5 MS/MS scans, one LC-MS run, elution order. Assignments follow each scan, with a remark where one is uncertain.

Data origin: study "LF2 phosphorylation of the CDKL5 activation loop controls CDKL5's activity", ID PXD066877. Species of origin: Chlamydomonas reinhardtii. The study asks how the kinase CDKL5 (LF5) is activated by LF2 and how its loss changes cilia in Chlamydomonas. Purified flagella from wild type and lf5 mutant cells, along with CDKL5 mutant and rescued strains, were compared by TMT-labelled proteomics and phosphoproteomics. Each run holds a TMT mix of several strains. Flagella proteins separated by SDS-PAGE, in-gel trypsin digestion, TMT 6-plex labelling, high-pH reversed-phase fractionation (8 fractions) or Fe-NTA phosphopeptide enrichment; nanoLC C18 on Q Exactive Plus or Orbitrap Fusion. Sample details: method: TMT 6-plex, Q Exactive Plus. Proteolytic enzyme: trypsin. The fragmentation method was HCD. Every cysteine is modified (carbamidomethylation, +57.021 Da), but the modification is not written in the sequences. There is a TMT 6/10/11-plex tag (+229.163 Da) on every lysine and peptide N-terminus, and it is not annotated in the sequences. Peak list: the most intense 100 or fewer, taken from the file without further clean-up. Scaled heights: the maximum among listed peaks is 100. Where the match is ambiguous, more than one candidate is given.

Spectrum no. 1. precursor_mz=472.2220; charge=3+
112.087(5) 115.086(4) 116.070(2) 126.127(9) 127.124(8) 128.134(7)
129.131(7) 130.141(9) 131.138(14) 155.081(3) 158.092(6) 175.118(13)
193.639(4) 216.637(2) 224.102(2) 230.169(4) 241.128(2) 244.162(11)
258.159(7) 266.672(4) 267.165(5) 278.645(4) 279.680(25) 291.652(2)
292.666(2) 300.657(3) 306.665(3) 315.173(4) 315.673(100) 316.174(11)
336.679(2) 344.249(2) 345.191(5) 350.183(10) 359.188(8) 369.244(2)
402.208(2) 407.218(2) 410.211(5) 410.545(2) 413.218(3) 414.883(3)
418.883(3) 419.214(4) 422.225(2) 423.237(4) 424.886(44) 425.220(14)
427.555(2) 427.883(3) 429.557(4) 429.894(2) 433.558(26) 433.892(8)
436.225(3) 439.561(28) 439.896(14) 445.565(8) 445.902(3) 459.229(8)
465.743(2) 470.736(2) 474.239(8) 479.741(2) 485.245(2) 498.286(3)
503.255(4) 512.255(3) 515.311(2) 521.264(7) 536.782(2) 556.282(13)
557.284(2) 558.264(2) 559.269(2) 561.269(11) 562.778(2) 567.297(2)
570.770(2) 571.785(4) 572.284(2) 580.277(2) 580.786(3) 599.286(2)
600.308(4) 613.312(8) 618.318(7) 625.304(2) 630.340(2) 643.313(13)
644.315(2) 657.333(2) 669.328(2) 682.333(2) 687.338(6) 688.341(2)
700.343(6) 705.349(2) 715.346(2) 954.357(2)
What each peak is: 175.118 y1 +R | 193.639 b1²⁺ +R | 515.311 b2 +E | 258.159 b2²⁺ | 630.340 b3 +D | 315.673 b3²⁺ | 359.188 b4²⁺ +S | 436.225 b6²⁺ +PG | 479.741 b7²⁺ +S | 158.092 y1-NH3 | 503.255 y5-H3PO4 | 600.308 y6-H3PO4 | 300.657 y6-H3PO4²⁺ | 687.338 y7-H3PO4 | 498.286 b2-NH3 | 613.312 b3-NH3 | 306.665 b3-H2O²⁺ | 700.343 b4-NH3 | 350.183 b4-H2O²⁺ | 521.264 b8-H2O²⁺ | 571.785 b9-H3PO4²⁺ | 439.561 prec-H3PO4³⁺ | 155.081 PG internal | 112.087 imm(R-NH3) | 230.169 cleaved tag | 126.127 tag reporter | 127.124 tag reporter | 128.134 tag reporter | 129.131 tag reporter | 130.141 tag reporter | 131.138 tag reporter | 316.174 b3²⁺ M+1 | 439.896 prec-H3PO4³⁺ M+1 | 572.284 b9-H3PO4²⁺ M+1 | 688.341 y7-H3PO4 M+1
Rank 1: REDSPGSTT(ph)R
Confidence: 40%
Next best: REDSPGST(ph)TR, 40%; REDSPGS(ph)TTR, 10%; REDS(ph)PGSTTR, 10%
These differ only in where the modification sits.

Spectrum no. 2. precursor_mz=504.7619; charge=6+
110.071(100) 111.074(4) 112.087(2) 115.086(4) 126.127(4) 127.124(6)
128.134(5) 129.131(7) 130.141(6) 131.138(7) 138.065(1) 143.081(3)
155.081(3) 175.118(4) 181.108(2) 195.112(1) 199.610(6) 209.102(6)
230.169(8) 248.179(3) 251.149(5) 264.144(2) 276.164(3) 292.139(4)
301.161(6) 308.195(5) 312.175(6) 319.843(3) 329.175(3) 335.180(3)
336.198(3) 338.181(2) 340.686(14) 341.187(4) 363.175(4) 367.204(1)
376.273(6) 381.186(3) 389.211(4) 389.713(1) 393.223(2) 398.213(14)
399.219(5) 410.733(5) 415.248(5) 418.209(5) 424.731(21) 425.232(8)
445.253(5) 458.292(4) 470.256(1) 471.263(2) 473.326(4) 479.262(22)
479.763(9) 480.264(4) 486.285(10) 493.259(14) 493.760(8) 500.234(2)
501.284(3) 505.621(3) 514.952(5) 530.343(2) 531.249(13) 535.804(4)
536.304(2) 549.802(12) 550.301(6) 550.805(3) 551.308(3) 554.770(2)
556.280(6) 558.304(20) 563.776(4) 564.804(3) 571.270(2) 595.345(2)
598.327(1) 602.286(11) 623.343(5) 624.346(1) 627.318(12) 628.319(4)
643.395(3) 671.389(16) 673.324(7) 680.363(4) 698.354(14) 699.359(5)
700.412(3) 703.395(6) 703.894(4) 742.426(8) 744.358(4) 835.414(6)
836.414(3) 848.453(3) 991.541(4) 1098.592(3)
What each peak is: 175.118 y1 +R | 415.248 b3 +GAG | 486.285 b4 +A | 623.343 b5 +H | 312.175 b5²⁺ | 680.363 b6 +G | 340.686 b6²⁺ | 389.211 b7²⁺ +P | 848.453 b8 +A | 424.731 b8²⁺ | 493.259 b9²⁺ +H | 329.175 b9³⁺ | 1098.592 b10 +L | 549.802 b10²⁺ | 598.327 b11²⁺ +P | 703.395 b13²⁺ +PL | 514.952 b14³⁺ +H | 301.161 y3-H3PO4 | 398.213 y4-H3PO4 | 199.610 y4-H3PO4²⁺ | 556.280 y6-H3PO4 | 627.318 y7-H3PO4 | 698.354 y8-H3PO4 | 835.414 y9-H3PO4 | 418.209 y9-H3PO4²⁺ | 563.776 y12-H3PO4²⁺ | 458.292 a4 | 595.345 a5 | 115.086 AA-CO internal | 143.081 AA internal | 155.081 GP internal | 181.108 AH-CO internal | 195.112 PP internal | 209.102 AH internal | 251.149 HL internal | 292.139 HGP internal | 308.195 LPP internal | 363.175 AHGP internal | 393.223 HLAA internal | 445.253 HLPP internal | 500.234 PGHHA internal | 571.270 PGHHAA internal | 110.071 imm(H) | 112.087 imm(R-NH3) | 230.169 cleaved tag | 126.127 tag reporter | 127.124 tag reporter | 128.134 tag reporter | 129.131 tag reporter | 130.141 tag reporter | 131.138 tag reporter | 111.074 imm(H) M+1 | 341.187 b6²⁺ M+1 | 389.713 b7²⁺ M+1 | 399.219 y4-H3PO4 M+1 | 425.232 b8²⁺ M+1 | 493.760 b9²⁺ M+1 | 550.301 b10²⁺ M+1 | 550.805 b10²⁺ M+2 | 551.308 b10²⁺ M+3 | 624.346 b5 M+1 | 628.319 y7-H3PO4 M+1 | 699.359 y8-H3PO4 M+1 | 703.894 b13²⁺ M+1 | 836.414 y9-H3PO4 M+1
Rank 1: GAGAHGPAHLPPLHLAAPGHHAASAPGS(ph)R selected as M+2
Confidence: 98%
Mods: phosphorylation on S28
Matched intensity: 71%
Backbone bonds with an ion: 12 of 28
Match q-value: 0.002

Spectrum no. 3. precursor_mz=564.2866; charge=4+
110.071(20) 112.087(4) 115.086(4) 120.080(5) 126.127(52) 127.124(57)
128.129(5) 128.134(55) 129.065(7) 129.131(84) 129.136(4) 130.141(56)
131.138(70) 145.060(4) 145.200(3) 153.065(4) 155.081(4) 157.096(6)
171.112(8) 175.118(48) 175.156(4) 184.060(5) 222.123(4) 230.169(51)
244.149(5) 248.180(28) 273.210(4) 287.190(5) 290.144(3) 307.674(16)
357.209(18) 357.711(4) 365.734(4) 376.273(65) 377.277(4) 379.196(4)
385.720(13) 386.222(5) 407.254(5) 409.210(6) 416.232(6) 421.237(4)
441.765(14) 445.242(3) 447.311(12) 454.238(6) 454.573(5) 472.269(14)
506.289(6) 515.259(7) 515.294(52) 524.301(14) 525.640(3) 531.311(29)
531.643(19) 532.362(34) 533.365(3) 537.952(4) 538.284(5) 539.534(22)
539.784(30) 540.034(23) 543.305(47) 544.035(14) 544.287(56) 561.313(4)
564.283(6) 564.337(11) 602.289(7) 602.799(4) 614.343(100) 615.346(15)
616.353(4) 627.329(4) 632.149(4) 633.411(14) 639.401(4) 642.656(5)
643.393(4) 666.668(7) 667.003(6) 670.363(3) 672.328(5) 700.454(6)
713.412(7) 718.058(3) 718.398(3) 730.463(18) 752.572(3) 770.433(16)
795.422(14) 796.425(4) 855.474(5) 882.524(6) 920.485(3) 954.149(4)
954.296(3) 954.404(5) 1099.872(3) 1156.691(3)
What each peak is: 376.273 y1 +K | 532.362 y3 +GV | 633.411 y4 +T | 730.463 y5 +P | 365.734 y5²⁺ | 287.190 b1 +G | 472.269 b4 +GGA | 543.305 b5 +A | 614.343 b6 +A | 713.412 b7 +V | 770.433 b8 +G | 407.254 y6-H2O²⁺ | 230.169 cleaved tag | 126.127 tag reporter | 127.124 tag reporter | 128.129 tag reporter | 128.134 tag reporter | 129.131 tag reporter | 129.136 tag reporter | 130.141 tag reporter | 131.138 tag reporter | 377.277 y1 M+1 | 533.365 y3 M+1 | 615.346 b6 M+1 | 616.353 b6 M+2
Rank 1: GGGAAAVGAGAGGN(deam)GS(ph)TPTGVK selected as M+1
Confidence: 80%
Next best: GGGAAAVGAGAGGNGST(ph)PTGVK selected as M+2, 10%

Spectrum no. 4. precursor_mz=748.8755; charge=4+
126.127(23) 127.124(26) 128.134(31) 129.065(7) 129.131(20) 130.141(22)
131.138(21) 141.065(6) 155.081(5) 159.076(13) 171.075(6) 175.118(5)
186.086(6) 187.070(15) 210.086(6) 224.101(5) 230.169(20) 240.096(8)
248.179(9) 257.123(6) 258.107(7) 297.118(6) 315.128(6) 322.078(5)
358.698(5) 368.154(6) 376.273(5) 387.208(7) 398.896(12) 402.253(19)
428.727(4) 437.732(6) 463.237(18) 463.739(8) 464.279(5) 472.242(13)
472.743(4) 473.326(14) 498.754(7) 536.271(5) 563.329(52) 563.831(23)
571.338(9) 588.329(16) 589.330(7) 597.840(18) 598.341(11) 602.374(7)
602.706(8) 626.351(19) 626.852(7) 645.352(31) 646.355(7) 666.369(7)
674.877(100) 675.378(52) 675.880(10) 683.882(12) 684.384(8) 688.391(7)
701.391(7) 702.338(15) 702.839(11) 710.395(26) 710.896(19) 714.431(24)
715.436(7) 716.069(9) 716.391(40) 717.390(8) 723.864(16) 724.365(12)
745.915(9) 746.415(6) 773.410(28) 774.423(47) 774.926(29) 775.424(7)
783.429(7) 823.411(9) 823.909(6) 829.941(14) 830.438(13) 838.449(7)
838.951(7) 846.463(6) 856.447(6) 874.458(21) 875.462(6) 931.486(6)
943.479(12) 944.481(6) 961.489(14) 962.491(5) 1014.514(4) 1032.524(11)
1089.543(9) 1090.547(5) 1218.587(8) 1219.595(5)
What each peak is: 376.273 y1 +K | 473.326 y2 +P | 714.431 y5 +PGS | 464.279 y7²⁺ +GR | 563.329 y9²⁺ +PT | 723.864 y12²⁺ +PGS(ph) | 823.411 y15²⁺ +GAA | 402.253 b2 +TA | 588.329 b3 +W | 645.352 b4 +G | 716.391 b5 +A | 773.410 b6 +G | 874.458 b7 +T | 961.489 b8 +S | 1032.524 b9 +A | 1089.543 b10 +G | 1218.587 b11 +E | 597.840 y10-H3PO4²⁺ | 626.351 y11-H3PO4²⁺ | 674.877 y12-H3PO4²⁺ | 710.395 y13-H3PO4²⁺ | 745.915 y14-H3PO4²⁺ | 774.423 y15-H3PO4²⁺ | 838.449 y16-H3PO4²⁺ | 931.486 y18-H3PO4²⁺ | 856.447 b7-H2O | 943.479 b8-H2O | 1014.514 b9-H2O | 688.391 a5 | 846.463 a7 | 129.065 GA internal | 141.065 GT-H2O internal | 155.081 PG internal | 159.076 GT internal | 186.086 QG internal | 187.070 GE internal | 240.096 EQ-H2O internal | 257.123 QGA internal | 258.107 EQ internal | 297.118 GEQ-H2O internal | 315.128 GEQ internal | 322.078 PGS(ph) internal | 230.169 cleaved tag | 126.127 tag reporter | 127.124 tag reporter | 128.134 tag reporter | 129.131 tag reporter | 130.141 tag reporter | 131.138 tag reporter | 563.831 y9²⁺ M+1 | 589.330 b3 M+1 | 598.341 y10-H3PO4²⁺ M+1 | 626.852 y11-H3PO4²⁺ M+1 | 646.355 b4 M+1 | 675.378 y12-H3PO4²⁺ M+1 | 675.880 y12-H3PO4²⁺ M+2 | 710.896 y13-H3PO4²⁺ M+1 | 715.436 y5 M+1 | 717.390 b5 M+1 | 724.365 y12²⁺ M+1 | 746.415 y14-H3PO4²⁺ M+1 | 774.926 y15-H3PO4²⁺ M+1 | 775.424 y15-H3PO4²⁺ M+2 | 823.909 y15²⁺ M+1 | 838.951 y16-H3PO4²⁺ M+1 | 875.462 b7 M+1 | 944.481 b8-H2O M+1 | 962.491 b8 M+1 | 1090.547 b10 M+1 | 1219.595 b11 M+1
Rank 1: TAWGAGTSAGEQGAAPGS(ph)PTGRPGSPK selected as M+1
Confidence: 99%
Mods: phosphorylation on S18
Matched intensity: 81%
Backbone bonds with an ion: 17 of 26
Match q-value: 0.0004

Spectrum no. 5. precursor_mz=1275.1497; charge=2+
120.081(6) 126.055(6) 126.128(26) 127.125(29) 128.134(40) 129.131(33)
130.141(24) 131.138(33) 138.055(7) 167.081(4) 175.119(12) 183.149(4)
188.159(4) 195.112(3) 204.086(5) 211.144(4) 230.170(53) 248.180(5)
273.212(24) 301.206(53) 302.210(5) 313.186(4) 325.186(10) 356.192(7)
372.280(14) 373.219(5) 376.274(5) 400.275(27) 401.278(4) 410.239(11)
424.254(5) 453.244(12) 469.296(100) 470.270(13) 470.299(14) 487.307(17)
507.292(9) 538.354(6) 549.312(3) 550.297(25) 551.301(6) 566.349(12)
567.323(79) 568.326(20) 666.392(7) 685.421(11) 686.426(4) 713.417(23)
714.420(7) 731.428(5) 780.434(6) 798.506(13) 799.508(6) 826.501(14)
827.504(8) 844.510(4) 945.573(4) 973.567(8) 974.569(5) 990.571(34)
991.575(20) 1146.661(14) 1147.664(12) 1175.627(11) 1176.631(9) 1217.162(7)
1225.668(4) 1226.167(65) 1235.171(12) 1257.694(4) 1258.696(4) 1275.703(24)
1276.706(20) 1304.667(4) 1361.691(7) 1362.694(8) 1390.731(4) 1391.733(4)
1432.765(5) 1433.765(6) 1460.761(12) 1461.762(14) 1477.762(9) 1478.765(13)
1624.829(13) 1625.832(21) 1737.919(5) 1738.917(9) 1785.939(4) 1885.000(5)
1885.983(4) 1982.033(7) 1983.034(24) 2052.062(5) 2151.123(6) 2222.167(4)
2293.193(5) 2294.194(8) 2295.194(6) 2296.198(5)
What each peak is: 175.119 y1 +R | 373.219 y3 +PT | 470.270 y4 +P | 567.323 y5 +P | 666.392 y6 +V | 780.434 y7 +N | 990.571 y9 +PI | 1146.661 y11 +GV | 1390.731 y13 +DE | 1477.762 y14 +S | 1624.829 y15 +F | 1737.919 y16 +I | 1982.033 y18 +PF | 301.206 b1 +A | 400.275 b2 +V | 356.192 y3-NH3 | 453.244 y4-NH3 | 549.312 y5-H2O | 550.297 y5-NH3 | 1257.694 y12-H2O | 469.296 b3-H3PO4 | 566.349 b4-H3PO4 | 713.417 b5-H3PO4 | 826.501 b6-H3PO4 | 973.567 b7-H3PO4 | 1175.627 b9-H3PO4 | 1304.667 b10-H3PO4 | 1361.691 b11-H3PO4 | 1460.761 b12-H3PO4 | 273.212 a1 | 372.280 a2 | 1225.668 prec-H3PO4²⁺ | 183.149 PI-CO internal | 195.112 PP internal | 211.144 PI internal | 325.186 PIN internal | 424.254 VPIN internal | 120.081 imm(F) | 230.170 cleaved tag | 126.128 tag reporter | 127.125 tag reporter | 128.134 tag reporter | 129.131 tag reporter | 130.141 tag reporter | 131.138 tag reporter | 302.210 b1 M+1 | 401.278 b2 M+1 | 470.299 b3-H3PO4 M+1 | 551.301 y5-NH3 M+1 | 568.326 y5 M+1 | 714.420 b5-H3PO4 M+1 | 827.504 b6-H3PO4 M+1 | 974.569 b7-H3PO4 M+1 | 991.575 y9 M+1 | 1147.664 y11 M+1 | 1176.631 b9-H3PO4 M+1 | 1226.167 prec-H3PO4²⁺ M+1 | 1258.696 y12-H2O M+1 | 1362.694 b11-H3PO4 M+1 | 1391.733 y13 M+1 | 1461.762 b12-H3PO4 M+1 | 1478.765 y14 M+1 | 1625.832 y15 M+1 | 1738.917 y16 M+1 | 1983.034 y18 M+1
Rank 1: AVS(ph)PFIFSDEGVPINVPPPTR selected as M+1
Confidence: 90%
Mods: phosphorylation on S3
Matched intensity: 81%
Backbone bonds with an ion: 15 of 20
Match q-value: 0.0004